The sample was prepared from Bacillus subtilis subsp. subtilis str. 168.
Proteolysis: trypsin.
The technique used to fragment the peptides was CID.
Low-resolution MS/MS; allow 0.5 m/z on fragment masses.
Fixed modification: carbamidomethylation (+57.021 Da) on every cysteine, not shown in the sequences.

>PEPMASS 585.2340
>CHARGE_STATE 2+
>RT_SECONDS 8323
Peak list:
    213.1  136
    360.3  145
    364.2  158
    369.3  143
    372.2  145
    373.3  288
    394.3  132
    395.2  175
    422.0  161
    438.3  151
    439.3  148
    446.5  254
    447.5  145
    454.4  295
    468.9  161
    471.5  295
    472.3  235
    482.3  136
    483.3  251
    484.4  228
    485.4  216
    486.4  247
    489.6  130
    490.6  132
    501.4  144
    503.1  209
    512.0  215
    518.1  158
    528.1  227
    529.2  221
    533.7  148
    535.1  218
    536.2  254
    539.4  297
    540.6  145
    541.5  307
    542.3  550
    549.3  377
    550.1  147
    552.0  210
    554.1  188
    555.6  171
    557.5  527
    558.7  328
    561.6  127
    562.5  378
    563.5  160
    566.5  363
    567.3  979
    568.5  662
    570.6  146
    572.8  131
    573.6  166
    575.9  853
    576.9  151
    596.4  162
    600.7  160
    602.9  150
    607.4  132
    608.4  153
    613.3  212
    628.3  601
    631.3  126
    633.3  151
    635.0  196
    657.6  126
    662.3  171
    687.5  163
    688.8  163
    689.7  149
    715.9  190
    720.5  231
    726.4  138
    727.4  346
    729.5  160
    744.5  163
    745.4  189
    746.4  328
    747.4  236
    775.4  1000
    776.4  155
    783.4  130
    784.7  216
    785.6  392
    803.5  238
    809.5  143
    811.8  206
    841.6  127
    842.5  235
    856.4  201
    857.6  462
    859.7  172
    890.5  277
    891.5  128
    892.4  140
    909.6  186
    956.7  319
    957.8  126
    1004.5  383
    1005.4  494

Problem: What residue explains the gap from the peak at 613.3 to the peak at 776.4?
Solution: The separation is 163.1, consistent with tyrosine (Y) at residue mass 163.1.

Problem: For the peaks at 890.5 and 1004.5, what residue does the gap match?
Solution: Gap: 114.0 | Match: asparagine (N) | Residue mass: 114.0

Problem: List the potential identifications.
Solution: MFDYAFDNF
Reliability: 0.99

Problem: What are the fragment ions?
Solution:
b3	394.3
y3	395.2
y4	542.3
y5	613.3
b5	628.3
b6	775.4
y6	776.4
b7	890.5
b8	1004.5

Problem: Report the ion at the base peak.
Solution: What appears at m/z 775.4 is b6, namely the first 6 residues (MFDYAF), charge 1+.